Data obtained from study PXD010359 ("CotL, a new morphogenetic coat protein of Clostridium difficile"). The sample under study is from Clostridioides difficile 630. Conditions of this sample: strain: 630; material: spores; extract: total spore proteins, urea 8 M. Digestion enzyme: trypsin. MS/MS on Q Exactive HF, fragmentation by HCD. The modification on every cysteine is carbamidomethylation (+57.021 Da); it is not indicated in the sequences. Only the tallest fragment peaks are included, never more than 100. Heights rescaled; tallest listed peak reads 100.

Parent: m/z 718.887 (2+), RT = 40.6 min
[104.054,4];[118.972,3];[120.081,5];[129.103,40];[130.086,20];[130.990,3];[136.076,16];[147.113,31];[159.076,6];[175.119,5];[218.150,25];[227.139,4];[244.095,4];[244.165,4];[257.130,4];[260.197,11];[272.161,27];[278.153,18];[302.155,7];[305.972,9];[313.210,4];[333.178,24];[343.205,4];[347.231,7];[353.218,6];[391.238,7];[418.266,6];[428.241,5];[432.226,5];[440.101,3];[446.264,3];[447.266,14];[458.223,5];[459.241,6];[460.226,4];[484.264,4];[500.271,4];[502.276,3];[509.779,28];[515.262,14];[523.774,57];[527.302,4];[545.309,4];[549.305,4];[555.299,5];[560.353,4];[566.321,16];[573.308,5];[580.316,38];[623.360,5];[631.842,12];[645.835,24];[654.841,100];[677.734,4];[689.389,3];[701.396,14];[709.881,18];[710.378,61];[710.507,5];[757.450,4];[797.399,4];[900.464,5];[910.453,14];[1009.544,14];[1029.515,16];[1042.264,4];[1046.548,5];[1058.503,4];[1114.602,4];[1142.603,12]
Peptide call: RRDVLYNELMK, 99%
Molecular formula: C62H105N19O18S | Monoisotopic mass: 1435.7606 Da | Bonds covered: 7 of 10 | Measured neutral mass: 1435.759 Da | Order taken from the database: Y6-E8
Explained peaks:
ion	m/z
precursor-NH3++	710.378
b8++	523.774
y1-H2O	129.103
b9++	580.316
y1	147.113
b10++	645.835
y1-NH3	130.086
precursor-H2O++	709.881
y2	278.153
immonium Y	136.076
b8-NH3	1029.515
b8-NH3++	515.262
y8	1009.544
b9-NH3	1142.603
y10-H2O++	631.842
y3	391.238
b3	428.241
b5-NH3	623.360
b8	1046.548
b7-NH3	900.464
y6	797.399
b2	313.210
NE internal	244.095
b4	527.302
immonium M	104.054
y4-H2O	502.276